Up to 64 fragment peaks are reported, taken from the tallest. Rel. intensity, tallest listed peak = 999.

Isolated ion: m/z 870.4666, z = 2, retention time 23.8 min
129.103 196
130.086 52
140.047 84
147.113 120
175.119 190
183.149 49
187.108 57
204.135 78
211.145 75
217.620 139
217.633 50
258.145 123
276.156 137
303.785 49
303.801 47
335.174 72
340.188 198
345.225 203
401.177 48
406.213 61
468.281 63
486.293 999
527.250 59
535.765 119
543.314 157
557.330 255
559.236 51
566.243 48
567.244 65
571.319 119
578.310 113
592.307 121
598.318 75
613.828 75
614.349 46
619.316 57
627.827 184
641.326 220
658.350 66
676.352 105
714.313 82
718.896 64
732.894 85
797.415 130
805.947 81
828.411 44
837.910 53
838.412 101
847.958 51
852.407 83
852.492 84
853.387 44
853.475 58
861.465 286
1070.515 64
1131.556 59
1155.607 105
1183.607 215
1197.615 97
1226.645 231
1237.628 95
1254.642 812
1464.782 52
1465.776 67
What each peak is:
mz,ion
147.11,y1
276.16,y2
486.29,y4
557.33,y5
805.95,y13 2+
401.18,b3
1070.52,b8
535.77,b8 2+
1183.61,b9
592.31,b9 2+
1254.64,b10
627.83,b10 2+
676.35,b11 2+
1464.78,b12
732.89,b12 2+
797.42,b13 2+
129.10,y1-H2O
130.09,y1-NH3
258.15,y2-H2O
468.28,y4-H2O
718.90,y12-H2O 2+
527.25,b8-NH3 2+
1237.63,b10-NH3
619.32,b10-NH3 2+
1155.61,a9
1226.65,a10
861.47,precursor-H2O 2+
183.15,internal-PL-CO
211.15,internal-PL
340.19,internal-PLE
1465.78,b12 isotope
Candidate: ERDELK(+57.02)QNIAPLEK - 65%

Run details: The sample under study is from Actinia fragacea. Proteolytic enzyme: trypsin. For these measurements the instrument was Q Exactive HF and fragmentation was done by HCD.